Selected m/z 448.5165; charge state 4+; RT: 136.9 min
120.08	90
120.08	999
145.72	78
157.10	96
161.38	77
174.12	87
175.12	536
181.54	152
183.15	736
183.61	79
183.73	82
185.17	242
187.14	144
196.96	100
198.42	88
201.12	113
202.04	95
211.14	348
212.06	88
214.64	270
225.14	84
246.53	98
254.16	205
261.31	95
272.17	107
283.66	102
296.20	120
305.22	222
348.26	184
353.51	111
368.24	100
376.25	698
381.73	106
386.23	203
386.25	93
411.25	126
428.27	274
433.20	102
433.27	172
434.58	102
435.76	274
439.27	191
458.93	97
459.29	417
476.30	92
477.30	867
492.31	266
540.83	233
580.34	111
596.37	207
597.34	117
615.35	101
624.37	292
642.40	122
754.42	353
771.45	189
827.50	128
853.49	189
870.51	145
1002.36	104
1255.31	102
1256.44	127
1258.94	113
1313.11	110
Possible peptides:
1) (+304.21)-ATFSPIVTLEPRR (99%)
Molecular formula: C75[13C]7H136N20[15N]2O22
Precursor mass error: -0.3 ppm
Backbone bonds with an ion: 9 of 12
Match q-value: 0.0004
Residues the ladder does not order: T8-E10, P11-R12
Interpreted peaks: y1 (175.12), y3 (428.27), y3^2 (214.64), y6 (771.45), y6^2 (386.23), y7 (870.51), y7^2 (435.76), y8^2 (492.31), y9^2 (540.83), b1 (376.25), b2 (477.30), b3 (624.37), y3-17 (411.25), y6-17 (754.42), y7-17 (853.49), b2-18 (459.29), a1 (348.26), a3 (596.37), int. PI-28 (183.15), int. VT (201.12), int. PI (211.14), int. PR (254.16), imm(F) (120.08), whole tag (305.22)

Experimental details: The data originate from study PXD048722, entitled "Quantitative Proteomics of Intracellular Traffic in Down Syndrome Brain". Species: Mus musculus. Sample details: strain: Ts65Dn x B6C3F1 offspring; material: cerebral cortex synaptic fraction; extract: Triton-insoluble synaptic fraction. Protease for the digest: trypsin. Instrument used: Orbitrap Fusion.